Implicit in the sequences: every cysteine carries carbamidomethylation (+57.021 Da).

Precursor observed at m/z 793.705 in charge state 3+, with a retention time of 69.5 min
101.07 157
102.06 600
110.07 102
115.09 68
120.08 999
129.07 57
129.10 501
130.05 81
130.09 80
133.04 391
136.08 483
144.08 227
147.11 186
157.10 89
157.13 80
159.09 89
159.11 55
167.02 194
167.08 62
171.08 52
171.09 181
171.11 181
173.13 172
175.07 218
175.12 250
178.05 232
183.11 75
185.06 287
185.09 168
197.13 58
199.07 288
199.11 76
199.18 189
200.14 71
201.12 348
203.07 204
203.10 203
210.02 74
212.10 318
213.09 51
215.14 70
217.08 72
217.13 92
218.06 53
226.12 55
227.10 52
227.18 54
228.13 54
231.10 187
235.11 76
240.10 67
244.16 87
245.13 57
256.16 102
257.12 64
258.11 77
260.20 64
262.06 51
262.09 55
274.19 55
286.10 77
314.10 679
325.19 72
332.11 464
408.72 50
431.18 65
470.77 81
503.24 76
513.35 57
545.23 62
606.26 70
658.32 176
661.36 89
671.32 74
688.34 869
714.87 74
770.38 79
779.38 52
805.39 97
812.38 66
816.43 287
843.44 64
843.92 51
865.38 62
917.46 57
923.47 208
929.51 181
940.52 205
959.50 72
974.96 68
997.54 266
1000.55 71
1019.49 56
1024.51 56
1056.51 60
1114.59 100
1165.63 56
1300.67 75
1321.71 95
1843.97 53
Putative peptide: DSEVDFEQ[Deamidated]QWNALKPNTNSR
Chance of being right: 0.70
Runners-up: DSEVDFEQQWNALKPNTNSR at M+1, 0.10; DSEVDFEQQ[Deamidated]WNALKPNTNSR, 0.05
Protein match: Serine/threonine-protein kinase LMTK2 (LMTK2, Q8IWU2); Location: 417-436; Protein's organism: Homo sapiens; Neutral mass: 2378.093 Da
Peak annotations (first sequence):
| m/z | ion |
|---|---|
| 120.08 | imm(F) |
| 688.34 | y6 |
| 314.10 | b3-H2O |
| 102.06 | imm(E) |
| 332.11 | b3 |
| 185.06 | b2-H2O |
| 816.43 | y7 |
| 175.12 | y1 |
| 175.07 | a2 |
| 203.07 | b2 |
| 929.51 | y8 |
| 101.07 | imm(Q) |
| 1114.59 | y10 |
| 159.09 | imm(W) |
| 770.38 | y13-H2O^2 |
| 1300.67 | y11 |
| 671.32 | y6-NH3 |
| 714.87 | y12^2 |
| 1000.55 | y9 |
| 974.96 | y16^2 |
| 431.18 | b4 |
| 917.46 | y15^2 |
| 245.13 | y2-NH3 |
| 1024.51 | y17^2 |
| 779.38 | y13^2 |
| 843.92 | y14^2 |
| 408.72 | y7^2 |

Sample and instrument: The sample analysed here came from Homo sapiens. Recorded for this sample: material: colon tissue; method: LC-MS/MS, Q Exactive HF. enzyme=trypsin. Frag. method: HCD.